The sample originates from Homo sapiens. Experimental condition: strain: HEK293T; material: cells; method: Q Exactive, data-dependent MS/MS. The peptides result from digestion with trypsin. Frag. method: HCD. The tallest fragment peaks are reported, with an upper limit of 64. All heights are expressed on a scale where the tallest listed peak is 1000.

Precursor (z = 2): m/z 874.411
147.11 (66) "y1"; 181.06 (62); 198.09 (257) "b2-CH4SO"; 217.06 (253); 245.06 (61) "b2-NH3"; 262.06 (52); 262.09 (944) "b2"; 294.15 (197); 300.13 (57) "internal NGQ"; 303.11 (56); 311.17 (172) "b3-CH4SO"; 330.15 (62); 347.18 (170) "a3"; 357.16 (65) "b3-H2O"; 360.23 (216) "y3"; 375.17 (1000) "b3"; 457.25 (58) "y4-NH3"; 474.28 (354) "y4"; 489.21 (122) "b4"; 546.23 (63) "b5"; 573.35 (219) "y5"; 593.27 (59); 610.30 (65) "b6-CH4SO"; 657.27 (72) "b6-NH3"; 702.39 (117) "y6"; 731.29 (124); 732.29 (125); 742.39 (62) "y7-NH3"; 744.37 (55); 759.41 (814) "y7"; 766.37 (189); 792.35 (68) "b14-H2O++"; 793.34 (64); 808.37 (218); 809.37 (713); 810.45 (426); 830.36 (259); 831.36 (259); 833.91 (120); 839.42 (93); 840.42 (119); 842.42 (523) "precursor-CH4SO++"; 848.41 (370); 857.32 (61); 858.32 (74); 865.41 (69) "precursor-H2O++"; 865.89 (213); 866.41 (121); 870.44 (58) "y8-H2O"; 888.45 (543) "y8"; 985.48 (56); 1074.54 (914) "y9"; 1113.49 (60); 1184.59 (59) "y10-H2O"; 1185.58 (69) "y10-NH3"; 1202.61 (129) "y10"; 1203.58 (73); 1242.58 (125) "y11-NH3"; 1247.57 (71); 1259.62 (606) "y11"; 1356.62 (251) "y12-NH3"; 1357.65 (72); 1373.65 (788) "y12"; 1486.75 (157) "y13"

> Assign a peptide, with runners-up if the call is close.
M[+15.9949]NINGQWEGEVNGRK
Confidence: 99%